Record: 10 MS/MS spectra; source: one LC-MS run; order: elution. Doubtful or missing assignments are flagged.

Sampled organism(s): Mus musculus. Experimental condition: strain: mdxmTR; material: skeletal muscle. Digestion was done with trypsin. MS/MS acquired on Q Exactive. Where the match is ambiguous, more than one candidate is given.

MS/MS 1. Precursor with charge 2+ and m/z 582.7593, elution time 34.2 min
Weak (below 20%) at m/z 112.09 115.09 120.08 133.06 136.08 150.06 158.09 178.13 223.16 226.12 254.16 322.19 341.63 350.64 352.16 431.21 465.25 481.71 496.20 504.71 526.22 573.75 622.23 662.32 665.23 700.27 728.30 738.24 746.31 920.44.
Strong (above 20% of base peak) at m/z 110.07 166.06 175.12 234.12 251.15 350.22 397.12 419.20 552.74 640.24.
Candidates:
#1 LHVDPENFR with a calcium ion in place of two protons (+37.947 Da); the site is not settled: 90%
Observed mass: 1163.504 Da
Annotated peaks:
110.07,imm(H)
112.09,imm(R-NH3)
120.08,imm(F)
158.09,y1-NH3
175.12,y1
223.16,a2
251.15,b2
322.19,y2
341.63,y5-H2O++
350.22,b3
350.64,y5++
352.16,int. HVD
419.20,y3-NH3
465.25,b4
526.22,y8++
573.75,parent-H2O++
700.27,y5

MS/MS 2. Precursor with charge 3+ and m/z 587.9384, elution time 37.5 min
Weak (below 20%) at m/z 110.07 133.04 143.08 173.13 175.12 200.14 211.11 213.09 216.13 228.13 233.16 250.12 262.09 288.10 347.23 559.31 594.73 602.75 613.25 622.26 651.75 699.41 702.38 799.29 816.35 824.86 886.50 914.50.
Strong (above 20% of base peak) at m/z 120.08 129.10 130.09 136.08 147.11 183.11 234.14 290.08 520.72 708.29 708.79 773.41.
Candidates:
#1 LNYKPQEEYPDLSK and a calcium ion in place of two protons (+37.947 Da), position not fixed by the fragments: 90%
Protein: Creatine kinase M-type (Ckm, P07310) | Observed mass: 1760.793 Da
Annotated peaks:
129.10,y1-H2O
130.09,y1-NH3
136.08,imm(Y)
147.11,y1
200.14,a2
211.11,b2-NH3
216.13,y2-H2O
228.13,b2
234.14,y2
347.23,y3
520.72,b8++
559.31,y5
613.25,y10-H2O++
622.26,y10++
708.29,b11++
708.79,b11++ iso1
816.35,y13-NH3++
824.86,y13++

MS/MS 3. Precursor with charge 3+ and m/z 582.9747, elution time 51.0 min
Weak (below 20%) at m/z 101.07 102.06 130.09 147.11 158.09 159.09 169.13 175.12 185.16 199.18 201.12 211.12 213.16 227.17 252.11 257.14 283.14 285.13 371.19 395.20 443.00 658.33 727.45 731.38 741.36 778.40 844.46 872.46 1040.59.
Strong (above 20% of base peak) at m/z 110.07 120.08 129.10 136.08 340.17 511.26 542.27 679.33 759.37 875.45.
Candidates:
#1 (cam)-ARPEFTLPVHFYGR: 55%
#2 ARPE(cam)FTLPVHFYGR: 10%
Observed mass: 1745.902 Da
Annotated peaks (best match):
101.07,a1
102.06,imm(E)
110.07,imm(H)
120.08,imm(F)
136.08,imm(Y)
158.09,y1-NH3
175.12,y1
257.14,int. HF-CO
285.13,int. HF
340.17,y5++
371.19,b6-H2O++
395.20,y3
511.26,b4
542.27,y4
658.33,b5
679.33,y5
731.38,a6
741.36,b6-H2O
759.37,b6
778.40,y6
844.46,a7
872.46,b7
875.45,y7

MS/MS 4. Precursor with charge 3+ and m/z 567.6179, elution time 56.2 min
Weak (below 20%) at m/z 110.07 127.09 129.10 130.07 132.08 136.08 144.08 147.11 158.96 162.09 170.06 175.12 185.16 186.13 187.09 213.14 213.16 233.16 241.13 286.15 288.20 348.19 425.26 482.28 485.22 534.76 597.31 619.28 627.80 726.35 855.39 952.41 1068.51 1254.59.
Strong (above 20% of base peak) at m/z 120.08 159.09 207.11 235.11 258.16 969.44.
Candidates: no confident match
Observed mass: 1699.832 Da

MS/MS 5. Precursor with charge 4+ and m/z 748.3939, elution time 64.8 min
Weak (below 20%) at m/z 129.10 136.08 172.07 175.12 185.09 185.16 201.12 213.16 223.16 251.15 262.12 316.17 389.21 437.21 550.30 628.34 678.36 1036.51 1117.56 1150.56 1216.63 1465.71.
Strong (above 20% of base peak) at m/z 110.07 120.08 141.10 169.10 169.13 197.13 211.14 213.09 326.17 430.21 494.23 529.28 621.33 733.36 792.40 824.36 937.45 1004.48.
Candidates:
#1 HIADLAGNPDLVLPVPAFNVIN(-nh3)GGSHAGNK: 65%
Observed mass: 2989.546 Da
Annotated peaks:
110.07,imm(H)
120.08,imm(F)
129.10,y1-H2O
141.10,int. PA-CO
169.10,int. PA
169.13,int. PV-CO
172.07,int. GN
185.09,int. PD-CO
185.16,int. LV-CO
197.13,int. PV
211.14,int. LP
213.09,int. PD
213.16,int. LV
223.16,a2
251.15,b2
262.12,int. FN
316.17,int. PAF
326.17,int. PDL
389.21,y4
430.21,int. PAFN
437.21,b4
494.23,b10-NH3++
529.28,int. PAFNV
550.30,b5
621.33,b6
678.36,b7
733.36,y15++
792.40,b8
824.36,y9
937.45,y10
1004.48,b10
1036.51,y11
1117.56,b11
1150.56,y12
1216.63,b12
1465.71,y15

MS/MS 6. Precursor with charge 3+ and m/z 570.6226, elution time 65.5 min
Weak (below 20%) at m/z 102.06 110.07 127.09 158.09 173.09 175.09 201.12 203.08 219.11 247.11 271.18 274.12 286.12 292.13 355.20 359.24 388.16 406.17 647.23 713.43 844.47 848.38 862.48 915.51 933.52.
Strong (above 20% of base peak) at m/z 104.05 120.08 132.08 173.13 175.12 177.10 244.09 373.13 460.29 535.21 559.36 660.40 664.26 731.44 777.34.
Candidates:
#1 (cam)-FSNEEIAMATVTALR: 75%
Observed mass: 1708.846 Da
Annotated peaks:
102.06,imm(E)
104.05,imm(M)
120.08,imm(F)
158.09,y1-NH3
173.09,int. AT
173.13,int. TV-CO
175.09,int. AM-CO
175.12,y1
177.10,a1
201.12,int. TV
203.08,int. AM
244.09,int. NE
271.18,y2-NH3
274.12,b2-H2O
292.13,b2
359.24,y3
373.13,int. NEE
388.16,b3-H2O
406.17,b3
460.29,y4
535.21,b4
559.36,y5
647.23,b5-NH3
660.40,y6
664.26,b5
713.43,y7-H2O
731.44,y7
777.34,b6
844.47,y8-H2O
848.38,b7
862.48,y8
915.51,y9-H2O
933.52,y9

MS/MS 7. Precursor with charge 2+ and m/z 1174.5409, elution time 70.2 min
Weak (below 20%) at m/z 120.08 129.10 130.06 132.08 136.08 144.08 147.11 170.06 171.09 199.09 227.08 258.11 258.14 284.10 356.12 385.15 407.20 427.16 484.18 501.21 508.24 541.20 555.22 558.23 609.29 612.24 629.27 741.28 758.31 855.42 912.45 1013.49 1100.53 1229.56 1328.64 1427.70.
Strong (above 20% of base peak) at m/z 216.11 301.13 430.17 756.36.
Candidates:
#1 (cam)-WGEAGAEYVVESTGVFTTMEK: 25%
Observed mass: 2347.067 Da
Annotated peaks:
120.08,imm(F)
129.10,y1-H2O
136.08,imm(Y)
147.11,y1
216.11,a1
258.11,int. GEA
258.14,y2-H2O
301.13,b2
407.20,y3
430.17,b3
501.21,b4
508.24,y4
558.23,b5
609.29,y5
629.27,b6
756.36,y6
758.31,b7
855.42,y7
912.45,y8
1013.49,y9
1100.53,y10
1229.56,y11
1328.64,y12
1427.70,y13

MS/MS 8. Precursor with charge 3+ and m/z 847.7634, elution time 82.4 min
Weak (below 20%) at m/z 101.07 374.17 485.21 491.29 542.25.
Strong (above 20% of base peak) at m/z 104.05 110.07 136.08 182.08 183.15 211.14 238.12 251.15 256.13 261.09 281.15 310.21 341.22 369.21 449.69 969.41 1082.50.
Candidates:
#1 HLEGMSDQAIMELNLPTGIPIVY: 90%
Cleavages seen: 7 of 22 | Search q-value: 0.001 | Protein: Phosphoglycerate mutase 2 (Pgam2, O70250) | Observed mass: 2540.268 Da
Annotated peaks:
101.07,imm(Q)
104.05,imm(M)
110.07,imm(H)
136.08,imm(Y)
182.08,y1
183.15,int. LP-CO
211.14,int. LP
238.12,int. PTG-H2O
251.15,b2
256.13,int. PTG
261.09,int. ME
281.15,y2
310.21,int. PIV
341.22,int. LNL
369.21,int. LPTG
374.17,int. IME
449.69,b8++
485.21,b9++
491.29,y4
969.41,b9
1082.50,b10

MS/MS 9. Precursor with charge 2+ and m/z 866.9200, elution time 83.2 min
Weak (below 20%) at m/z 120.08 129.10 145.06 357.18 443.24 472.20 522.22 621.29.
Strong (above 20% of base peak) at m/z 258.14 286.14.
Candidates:
#1 (cam)-DLADELALVDVMEDK: 40%
Observed mass: 1731.825 Da
Annotated peaks:
129.10,y1-H2O
145.06,a1
258.14,a2
286.14,b2
357.18,b3
472.20,b4
522.22,y4
621.29,y5

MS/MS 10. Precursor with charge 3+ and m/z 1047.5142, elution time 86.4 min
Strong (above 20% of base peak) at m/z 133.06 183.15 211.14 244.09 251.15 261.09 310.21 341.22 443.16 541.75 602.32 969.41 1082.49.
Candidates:
#1 HLEGMSDQAIMELNLPTGIPIVYELDQN: 60%
Observed mass: 3139.521 Da
Annotated peaks:
133.06,y1
183.15,int. LP-CO
211.14,int. LP
244.09,y2-NH3
251.15,b2
261.09,int. ME
310.21,int. PIV
341.22,int. LNL
541.75,b10++
602.32,int. PIVYE
969.41,b9
1082.49,b10